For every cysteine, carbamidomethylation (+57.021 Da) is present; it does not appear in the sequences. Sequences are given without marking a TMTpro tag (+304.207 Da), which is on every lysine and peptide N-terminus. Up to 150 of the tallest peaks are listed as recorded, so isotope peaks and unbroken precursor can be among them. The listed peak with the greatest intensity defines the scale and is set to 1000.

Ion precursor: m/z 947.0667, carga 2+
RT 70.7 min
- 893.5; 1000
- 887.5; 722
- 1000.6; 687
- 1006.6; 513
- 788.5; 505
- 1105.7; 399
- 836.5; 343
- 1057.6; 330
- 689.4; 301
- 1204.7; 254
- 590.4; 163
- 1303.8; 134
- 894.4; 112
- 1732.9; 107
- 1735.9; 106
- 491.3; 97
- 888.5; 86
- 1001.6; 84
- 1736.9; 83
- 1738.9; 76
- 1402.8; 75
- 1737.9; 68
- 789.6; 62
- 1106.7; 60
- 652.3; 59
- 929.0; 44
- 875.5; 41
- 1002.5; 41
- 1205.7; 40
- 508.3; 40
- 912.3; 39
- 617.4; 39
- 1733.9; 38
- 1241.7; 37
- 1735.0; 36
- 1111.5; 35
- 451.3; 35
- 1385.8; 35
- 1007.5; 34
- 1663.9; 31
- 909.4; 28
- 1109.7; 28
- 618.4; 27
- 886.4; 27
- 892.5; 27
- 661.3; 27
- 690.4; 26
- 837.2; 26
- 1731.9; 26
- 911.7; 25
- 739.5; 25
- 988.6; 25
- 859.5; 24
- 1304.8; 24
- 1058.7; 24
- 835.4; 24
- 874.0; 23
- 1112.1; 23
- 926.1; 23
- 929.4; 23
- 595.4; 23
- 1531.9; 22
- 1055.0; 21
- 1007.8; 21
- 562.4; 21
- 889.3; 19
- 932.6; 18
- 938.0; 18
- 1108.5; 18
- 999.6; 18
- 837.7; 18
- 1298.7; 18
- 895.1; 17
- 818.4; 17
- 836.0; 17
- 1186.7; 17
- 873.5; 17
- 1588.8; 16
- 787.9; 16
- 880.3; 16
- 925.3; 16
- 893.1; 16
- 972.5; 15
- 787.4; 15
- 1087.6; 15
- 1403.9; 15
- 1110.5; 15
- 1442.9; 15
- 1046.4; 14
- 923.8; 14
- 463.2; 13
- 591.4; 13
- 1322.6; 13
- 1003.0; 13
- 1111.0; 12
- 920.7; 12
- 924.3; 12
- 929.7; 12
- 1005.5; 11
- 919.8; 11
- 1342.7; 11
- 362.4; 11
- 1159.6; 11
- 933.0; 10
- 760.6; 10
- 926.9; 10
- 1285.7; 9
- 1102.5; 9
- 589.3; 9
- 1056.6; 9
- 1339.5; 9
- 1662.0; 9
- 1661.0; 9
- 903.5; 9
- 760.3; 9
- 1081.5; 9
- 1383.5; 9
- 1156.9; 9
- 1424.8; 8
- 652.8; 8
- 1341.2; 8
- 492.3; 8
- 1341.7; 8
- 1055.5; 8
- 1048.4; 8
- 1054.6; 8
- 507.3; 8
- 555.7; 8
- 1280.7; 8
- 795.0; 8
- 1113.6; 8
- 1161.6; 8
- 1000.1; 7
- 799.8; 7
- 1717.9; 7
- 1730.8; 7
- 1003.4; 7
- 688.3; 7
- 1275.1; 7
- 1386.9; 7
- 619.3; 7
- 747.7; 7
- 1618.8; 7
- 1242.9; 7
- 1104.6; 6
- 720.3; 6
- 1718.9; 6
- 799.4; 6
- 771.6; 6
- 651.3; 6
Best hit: GEVVVVIGPSGSGK, 99%
Modified residues: only the fixed ones | Molecular formula: C72[13C]14H147N17[15N]4O25 | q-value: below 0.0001
Peak annotations: 451.3 [y1]; 508.3 [y2]; 595.4 [y3]; 739.5 [y5]; 836.5 [y6]; 893.5 [y7]; 1006.6 [y8]; 1105.7 [y9]; 1204.7 [y10]; 1303.8 [y11]; 1402.8 [y12]; 1531.9 [y13]; 491.3 [b2]; 590.4 [b3]; 689.4 [b4]; 788.5 [b5]; 887.5 [b6]; 1000.6 [b7]; 1057.6 [b8]; 1241.7 [b10]; 875.5 [y7-H2O]; 988.6 [y8-H2O]; 562.4 [a3]; 661.3 [a4]; 859.5 [a6]; 492.3 [b2 iso1]; 591.4 [b3 iso1]; 690.4 [b4 iso1]; 789.6 [b5 iso1]; 888.5 [b6 iso1]; 894.4 [y7 iso1]; 1001.6 [b7 iso1]; 1007.5 [y8 iso1]; 1058.7 [b8 iso1]; 1106.7 [y9 iso1]; 1205.7 [y10 iso1]; 1242.9 [b10 iso1]; 1304.8 [y11 iso1]; 1403.9 [y12 iso1]

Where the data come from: Sample species: Streptomyces formicae. Experimental condition: material: whole-cell biomass; medium: SFM agar; time: 5 days growth. Digestion was done with trypsin. Acquired on Orbitrap Eclipse with CID. The fragment scans are low resolution (about ±0.5 m/z).